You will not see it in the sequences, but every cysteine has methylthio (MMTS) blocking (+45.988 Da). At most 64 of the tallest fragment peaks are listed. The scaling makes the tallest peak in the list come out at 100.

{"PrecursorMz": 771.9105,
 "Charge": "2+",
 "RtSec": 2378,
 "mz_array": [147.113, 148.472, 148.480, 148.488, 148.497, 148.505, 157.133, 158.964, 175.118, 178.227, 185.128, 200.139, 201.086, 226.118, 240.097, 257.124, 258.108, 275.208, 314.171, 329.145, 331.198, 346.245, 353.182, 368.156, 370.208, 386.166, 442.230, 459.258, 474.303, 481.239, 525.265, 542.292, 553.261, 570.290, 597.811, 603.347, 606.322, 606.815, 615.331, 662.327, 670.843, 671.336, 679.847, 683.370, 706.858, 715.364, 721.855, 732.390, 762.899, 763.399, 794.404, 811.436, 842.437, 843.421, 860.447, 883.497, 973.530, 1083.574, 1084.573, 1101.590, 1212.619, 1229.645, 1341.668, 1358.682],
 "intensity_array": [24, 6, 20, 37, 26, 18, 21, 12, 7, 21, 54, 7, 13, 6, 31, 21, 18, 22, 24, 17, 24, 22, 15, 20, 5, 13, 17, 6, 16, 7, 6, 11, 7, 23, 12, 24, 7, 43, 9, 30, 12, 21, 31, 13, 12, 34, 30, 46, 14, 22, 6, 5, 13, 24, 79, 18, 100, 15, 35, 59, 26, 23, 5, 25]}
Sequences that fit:
#1 LAEQQLQEEQAKK (99%)
Chemical formula: C65H111N19O24 | Calculated monoisotopic mass: 1541.8049 Da | Intensity explained: 78% | Bonds covered: 12 of 12 | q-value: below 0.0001 | Source protein: Inner centromere protein (Incenp, Q9WU62) | Protein positions: 735-747 | Protein's organism: Mus musculus | Observed mass: 1541.806 Da | Residues the ladder does not order: none
Annotation: 147.113 = y1, 157.133 = a2, 185.128 = b2, 200.139 = int(AK), 201.086 = int(AE), 240.097 = int(EQ-H2O), 257.124 = int(QQ), 258.108 = int(EQ), 275.208 = y2, 314.171 = b3, 329.145 = int(AEQ), 346.245 = y3, 368.156 = int(EQQ-H2O), 370.208 = int(QQL), 386.166 = int(EQQ), 442.230 = b4, 474.303 = y4, 542.292 = y9-H2O++, 553.261 = b5-NH3, 570.290 = b5, 603.347 = y5, 606.322 = y10-H2O++, 606.815 = y10-NH3++, 615.331 = y10++, 670.843 = y11-H2O++, 671.336 = y11-NH3++, 679.847 = y11++, 683.370 = b6, 706.858 = y12-NH3++, 715.364 = y12++, 732.390 = y6, 762.899 = parent-H2O++, 763.399 = parent-NH3++, 794.404 = b7-NH3, 811.436 = b7, 842.437 = y7-H2O, 843.421 = y7-NH3, 860.447 = y7, 973.530 = y8, 1083.574 = y9-H2O, 1084.573 = y9-NH3, 1101.590 = y9, 1212.619 = y10-NH3, 1229.645 = y10, 1341.668 = y11-NH3, 1358.682 = y11

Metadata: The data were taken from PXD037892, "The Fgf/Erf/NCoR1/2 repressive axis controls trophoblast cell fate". The sample under study is from Mus musculus. Recorded for this sample: strain: TSGFP trophoblast stem cell line; material: trophoblast stem cells; genotype: Tbl1x-3xFlag overexpression; treatment: PD0325901; dose: 3 µM; extract: anti-FLAG co-immunoprecipitation of nuclear extract, on-bead digest; method: Orbitrap Fusion Lumos. Proteins were proteolysed with trypsin. The method of fragmentation was HCD.